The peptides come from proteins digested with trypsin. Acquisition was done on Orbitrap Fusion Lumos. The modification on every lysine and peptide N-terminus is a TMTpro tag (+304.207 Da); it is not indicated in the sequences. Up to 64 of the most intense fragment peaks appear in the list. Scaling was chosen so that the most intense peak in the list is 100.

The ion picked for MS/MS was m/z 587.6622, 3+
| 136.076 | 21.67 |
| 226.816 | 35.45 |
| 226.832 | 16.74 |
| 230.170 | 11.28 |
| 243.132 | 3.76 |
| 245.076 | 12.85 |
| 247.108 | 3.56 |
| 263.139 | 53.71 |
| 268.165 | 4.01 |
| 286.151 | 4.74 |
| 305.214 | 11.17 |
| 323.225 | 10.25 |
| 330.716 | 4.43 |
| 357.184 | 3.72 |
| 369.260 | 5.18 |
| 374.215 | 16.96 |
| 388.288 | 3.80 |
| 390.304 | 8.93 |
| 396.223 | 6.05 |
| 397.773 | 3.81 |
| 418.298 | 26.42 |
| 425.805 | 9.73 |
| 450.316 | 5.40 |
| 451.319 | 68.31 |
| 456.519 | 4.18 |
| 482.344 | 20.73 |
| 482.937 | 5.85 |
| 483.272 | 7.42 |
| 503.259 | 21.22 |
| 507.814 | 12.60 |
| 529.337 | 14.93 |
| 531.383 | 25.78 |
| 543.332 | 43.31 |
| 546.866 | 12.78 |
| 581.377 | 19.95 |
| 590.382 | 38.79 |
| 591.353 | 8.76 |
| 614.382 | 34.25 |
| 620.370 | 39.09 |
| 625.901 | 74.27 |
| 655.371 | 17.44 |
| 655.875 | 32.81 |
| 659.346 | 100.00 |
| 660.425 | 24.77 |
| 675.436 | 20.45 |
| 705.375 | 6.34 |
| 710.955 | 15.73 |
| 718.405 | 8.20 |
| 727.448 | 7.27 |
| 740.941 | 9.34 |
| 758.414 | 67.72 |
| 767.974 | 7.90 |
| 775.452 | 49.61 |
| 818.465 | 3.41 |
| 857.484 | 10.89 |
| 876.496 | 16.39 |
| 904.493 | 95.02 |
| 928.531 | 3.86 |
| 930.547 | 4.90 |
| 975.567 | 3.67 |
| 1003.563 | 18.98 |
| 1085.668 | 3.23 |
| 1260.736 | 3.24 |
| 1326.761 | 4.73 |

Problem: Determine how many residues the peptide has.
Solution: The peptide is 13 residues long.

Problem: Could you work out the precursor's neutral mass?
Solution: The value is 1759.965 Da, the product of (m/z − 1.00728) and 3.

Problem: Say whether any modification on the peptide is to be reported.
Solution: The answer is no.

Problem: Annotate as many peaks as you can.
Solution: 374.22 (y3 +AQR), 503.26 (y4 +E), 659.35 (y6 +GV), 758.41 (y7 +V), 857.48 (y8 +V), 418.30 (b1 +I), 531.38 (b2 +L), 660.43 (b3 +E), 775.45 (b4 +D), 904.49 (b5 +E), 1003.56 (b6 +V), 286.15 (y2-NH3), 357.18 (y3-NH3), 390.30 (a1), 876.50 (a5), 975.57 (a6), 305.21 (whole tag)

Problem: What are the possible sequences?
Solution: ILEDEVVGVEAQR
Estimated confidence: secure, 99%
Other possibilities: n/a

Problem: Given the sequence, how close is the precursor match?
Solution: m/z calculated: 587.6620. Resulting error: +0.4 ppm.

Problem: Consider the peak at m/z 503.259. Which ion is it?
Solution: You are looking at y4 at m/z 503.259, which corresponds to the last 4 residues (EAQR), charge 1+.

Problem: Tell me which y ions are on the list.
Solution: y3, y4, y6, y7 and y8.

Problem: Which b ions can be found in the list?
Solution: b1, b2, b3, b4, b5 and b6.